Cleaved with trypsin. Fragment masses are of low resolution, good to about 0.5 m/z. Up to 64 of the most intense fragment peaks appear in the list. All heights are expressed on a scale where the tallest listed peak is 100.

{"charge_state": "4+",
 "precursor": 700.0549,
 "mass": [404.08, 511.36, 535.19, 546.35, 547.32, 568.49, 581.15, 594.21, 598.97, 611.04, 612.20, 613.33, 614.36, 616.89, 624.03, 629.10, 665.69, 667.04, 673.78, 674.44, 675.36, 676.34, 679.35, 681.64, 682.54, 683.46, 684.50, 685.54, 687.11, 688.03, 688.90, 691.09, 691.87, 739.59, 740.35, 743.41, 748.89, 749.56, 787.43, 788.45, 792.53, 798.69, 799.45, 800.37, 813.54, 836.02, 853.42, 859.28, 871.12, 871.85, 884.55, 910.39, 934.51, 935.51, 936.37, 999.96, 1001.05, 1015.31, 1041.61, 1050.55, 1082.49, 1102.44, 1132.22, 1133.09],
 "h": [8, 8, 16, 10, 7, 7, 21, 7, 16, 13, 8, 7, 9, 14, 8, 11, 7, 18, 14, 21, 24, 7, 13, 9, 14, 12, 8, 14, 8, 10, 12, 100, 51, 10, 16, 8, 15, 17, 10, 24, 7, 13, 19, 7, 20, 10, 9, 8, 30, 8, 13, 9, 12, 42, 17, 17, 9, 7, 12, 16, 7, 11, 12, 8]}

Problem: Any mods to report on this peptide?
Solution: Modifications to report: none.

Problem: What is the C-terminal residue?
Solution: The residue is lysine (K).

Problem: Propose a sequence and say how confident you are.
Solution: FSDKNEEKELEEFDEETYMEQK (confident)

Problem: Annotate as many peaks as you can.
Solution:
ion	m/z
y3	404.08
y4	535.19
b10++	611.04
b11++	675.36
y6	799.45
y6 isotope	800.37
b13++	813.54
b14++	871.12
y14++ or y7-H2O	910.39
b15++	935.51
b16++	999.96
b17-H2O++	1041.61
b17++	1050.55
b18++	1132.22

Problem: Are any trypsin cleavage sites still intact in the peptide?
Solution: 2 (after K4 and K8).

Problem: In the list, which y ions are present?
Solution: y3, y4 and y6.

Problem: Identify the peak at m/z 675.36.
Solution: m/z 675.36: b11++, the first 11 residues (FSDKNEEKELE), charge 2+.

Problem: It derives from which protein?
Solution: chitin synthase (A0A8W8N3M5), residues 2064 to 2085 (shared; other genes: 5).